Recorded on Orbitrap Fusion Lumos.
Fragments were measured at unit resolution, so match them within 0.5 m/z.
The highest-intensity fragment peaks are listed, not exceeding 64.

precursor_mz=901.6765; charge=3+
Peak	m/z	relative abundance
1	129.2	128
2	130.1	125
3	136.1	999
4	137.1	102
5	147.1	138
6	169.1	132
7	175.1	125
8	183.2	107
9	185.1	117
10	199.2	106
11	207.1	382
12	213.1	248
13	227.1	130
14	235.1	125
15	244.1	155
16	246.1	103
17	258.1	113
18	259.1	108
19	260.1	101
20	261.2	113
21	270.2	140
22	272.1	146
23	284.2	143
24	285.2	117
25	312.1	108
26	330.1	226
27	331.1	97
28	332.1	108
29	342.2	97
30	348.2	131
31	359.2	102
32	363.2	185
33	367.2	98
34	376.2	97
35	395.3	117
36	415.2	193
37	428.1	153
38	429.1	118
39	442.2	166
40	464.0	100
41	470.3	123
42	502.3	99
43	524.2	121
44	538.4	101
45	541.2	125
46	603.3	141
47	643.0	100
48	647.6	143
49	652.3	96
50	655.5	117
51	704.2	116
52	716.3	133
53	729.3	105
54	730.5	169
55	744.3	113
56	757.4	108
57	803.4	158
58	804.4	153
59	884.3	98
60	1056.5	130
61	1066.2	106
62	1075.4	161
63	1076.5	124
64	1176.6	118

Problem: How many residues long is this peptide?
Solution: 22 amino acid residues.

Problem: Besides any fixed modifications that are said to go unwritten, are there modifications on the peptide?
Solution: Yes, list phosphorylation on S5 and phosphorylation on Y9.

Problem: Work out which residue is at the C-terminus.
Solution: Lysine [K].

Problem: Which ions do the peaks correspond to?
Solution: 147.1 -> y1; 415.2 -> y3; 502.3 -> y4; 603.3 -> y5; 716.3 -> y6; 1075.4 -> y9; 538.4 -> y9^2; 1176.6 -> y10; 730.5 -> y13^2; 235.1 -> b2; 363.2 -> b3; 744.3 -> b6; 207.1 -> a2; 1076.5 -> y9+i

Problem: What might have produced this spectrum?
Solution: SFQVS(+79.97)DEQY(+79.97)PDATDEDLTSHMK [highly likely]; SFQVS(+79.97)DEQYPDAT(+79.97)DEDLTSHMK [less likely]

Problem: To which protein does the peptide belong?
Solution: Osteopontin (Spp1, P10923), residues 158 to 179.

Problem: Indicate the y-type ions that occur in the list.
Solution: y1, y3, y4, y5, y6, y9, y10 and y13.

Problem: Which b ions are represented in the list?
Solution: b2, b3 and b6.

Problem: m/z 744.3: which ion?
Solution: The ion b6 gives the peak at m/z 744.3; it corresponds to the first 6 residues (SFQVSD), charge 1+.